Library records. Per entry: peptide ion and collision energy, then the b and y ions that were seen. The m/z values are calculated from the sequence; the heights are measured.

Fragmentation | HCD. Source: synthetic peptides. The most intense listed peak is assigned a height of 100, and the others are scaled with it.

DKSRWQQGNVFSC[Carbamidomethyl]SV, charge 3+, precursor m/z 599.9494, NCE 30
118.09,27% "y(1)"
205.12,53% "y(2)"
365.15,8% "y(3)"
550.77,29% "b(9)²⁺"
600.30,100% "b(10)²⁺"
673.83,23% "b(11)²⁺"
717.35,27% "b(12)²⁺"
797.36,9% "b(13)²⁺"
840.88,7% "b(14)²⁺"
1100.52,5% "b(9)"
1199.59,4% "b(10)"

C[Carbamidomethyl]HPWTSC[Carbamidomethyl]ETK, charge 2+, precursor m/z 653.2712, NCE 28
147.11,3% "y(1)"
248.16,6% "y(2)"
298.10,78% "b(2)"
504.73,7% "y(8)²⁺"
537.23,2% "y(4)"
573.26,5% "y(9)²⁺"
581.23,4% "b(4)"
624.27,4% "y(5)"
725.31,6% "y(6)"
911.39,5% "y(7)"
1008.45,100% "y(8)"
1058.38,3% "b(8)"

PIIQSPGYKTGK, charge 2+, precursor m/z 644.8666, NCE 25
204.13,7% "y(2)"
211.14,100% "b(2)"
305.18,17% "y(3)"
324.23,37% "b(3)"
433.28,6% "y(4)"
452.29,34% "b(4)"
539.32,34% "b(5)"
539.80,85% "y(10)²⁺"
596.34,16% "y(5)"
750.41,92% "y(7)"
837.45,84% "y(8)"
965.51,61% "y(9)"
1078.59,94% "y(10)"

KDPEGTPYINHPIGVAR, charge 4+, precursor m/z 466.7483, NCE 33
175.12,13% "y(1)"
235.62,2% "b(4)²⁺"
244.13,16% "b(2)"
246.16,3% "y(2)"
264.13,1% "b(5)²⁺"
306.70,34% "y(6)²⁺"
314.65,2% "b(6)²⁺"
341.18,5% "b(3)"
345.22,1% "y(3)"
375.22,19% "y(7)²⁺"
402.25,35% "y(4)"
412.90,34% "y(11)³⁺"
432.25,20% "y(8)²⁺"
470.22,10% "b(4)"
488.25,9% "b(13)³⁺"
488.79,29% "y(9)²⁺"
515.33,16% "y(5)"
527.25,31% "b(5)"
570.32,53% "y(10)²⁺"
612.38,100% "y(6)"
618.85,50% "y(11)²⁺"
628.29,23% "b(6)"
749.44,16% "y(7)"
863.48,19% "y(8)"
888.41,1% "b(8)"
976.57,6% "y(9)"
1139.63,1% "y(10)"

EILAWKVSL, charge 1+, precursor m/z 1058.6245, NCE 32
243.13,67% "b(2)"
356.22,100% "b(3)"
427.26,99% "b(4)"
446.30,38% "y(4)"
840.50,77% "b(7)"

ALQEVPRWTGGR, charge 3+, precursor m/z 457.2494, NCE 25
175.12,1% "y(1)"
185.13,8% "b(2)"
289.16,1% "y(3)"
313.19,2% "b(3)"
366.70,1% "y(6)²⁺"
390.21,9% "y(4)"
415.23,16% "y(7)²⁺"
442.23,1% "b(4)"
464.76,11% "y(8)²⁺"
529.28,36% "y(9)²⁺"
576.29,1% "y(5)"
593.31,100% "y(10)²⁺"
649.85,3% "y(11)²⁺"